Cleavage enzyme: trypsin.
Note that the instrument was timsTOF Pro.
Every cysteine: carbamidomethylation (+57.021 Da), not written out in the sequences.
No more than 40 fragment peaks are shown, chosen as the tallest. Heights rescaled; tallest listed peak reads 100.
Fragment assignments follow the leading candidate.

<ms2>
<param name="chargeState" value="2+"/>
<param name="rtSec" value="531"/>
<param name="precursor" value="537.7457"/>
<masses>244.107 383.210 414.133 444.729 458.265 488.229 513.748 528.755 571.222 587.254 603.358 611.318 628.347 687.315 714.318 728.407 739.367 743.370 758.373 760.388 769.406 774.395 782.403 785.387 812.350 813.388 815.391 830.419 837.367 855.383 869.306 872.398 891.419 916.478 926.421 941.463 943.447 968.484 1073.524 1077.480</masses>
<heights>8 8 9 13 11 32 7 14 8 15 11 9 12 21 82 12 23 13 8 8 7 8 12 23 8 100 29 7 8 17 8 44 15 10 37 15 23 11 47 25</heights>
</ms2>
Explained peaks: 743.370 (y(6)) | 872.398 (y(7)) | 943.447 (y(8)) | 488.229 (b(4)) | 714.318 (b(6)) | 813.388 (b(7)) | 941.463 (b(8)) | 855.383 (y(7)-NH3) | 926.421 (y(8)-NH3)
Call: MAERPEVQD
Confidence in the match: 0.99
Other candidates: none close
Calculated monoisotopic mass: 1073.4812 Da
Bonds covered: 7 of 8
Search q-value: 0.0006
Observed mass: 1073.477 Da
Termini: one end was not made by the enzyme